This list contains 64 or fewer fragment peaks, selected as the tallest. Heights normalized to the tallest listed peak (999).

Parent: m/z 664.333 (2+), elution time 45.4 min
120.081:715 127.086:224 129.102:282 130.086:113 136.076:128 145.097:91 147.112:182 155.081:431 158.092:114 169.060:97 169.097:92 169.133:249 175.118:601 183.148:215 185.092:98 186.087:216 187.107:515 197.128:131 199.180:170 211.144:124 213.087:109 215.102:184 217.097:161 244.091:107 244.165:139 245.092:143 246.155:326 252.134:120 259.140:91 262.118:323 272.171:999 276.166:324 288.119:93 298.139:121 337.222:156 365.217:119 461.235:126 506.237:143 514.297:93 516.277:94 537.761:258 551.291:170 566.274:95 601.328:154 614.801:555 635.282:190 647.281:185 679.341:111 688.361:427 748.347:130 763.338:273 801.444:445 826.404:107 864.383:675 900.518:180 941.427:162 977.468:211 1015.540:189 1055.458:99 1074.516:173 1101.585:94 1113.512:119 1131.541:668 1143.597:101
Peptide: VPGPLTQEMEAR (0.99)
PTMs: none; Molecular formula: C56H94N16O19S; Theoretical neutral mass: 1326.6602 Da; Intensity explained: 34%; Backbone bonds with an ion: 10 of 11; Protein match: tRNA endonuclease ANKZF1 (Ankzf1, Q80UU1); Position in protein: 624-635; Species: Mus musculus; Precursor neutral mass: 1326.651 Da
Assigned peaks: 158.09 (y1-NH3) | 169.13 (a2) | 175.12 (y1) | 197.13 (b2) | 246.16 (y2) | 252.13 (int PGP) | 365.22 (int PGPL) | 506.24 (y4) | 537.76 (y9²⁺) | 566.27 (y10²⁺) | 614.80 (y11²⁺) | 635.28 (y5) | 763.34 (y6) | 864.38 (y7) | 977.47 (y8) | 1074.52 (y9) | 1131.54 (y10)
Probable second peptide in the scan: GQQDVLSSPLER, 2+, precursor 664.84. Ions: 186.09 (b2) | 514.30 (y4) | 601.33 (y5) | 688.36 (y6) | 801.44 (y7) | 1015.54 (y9) | 1143.60 (y10)

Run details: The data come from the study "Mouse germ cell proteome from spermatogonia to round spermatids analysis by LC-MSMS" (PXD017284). Organism of origin: Mus musculus. Proteolysis: trypsin. Instrument: Q Exactive HF (fragmentation by HCD).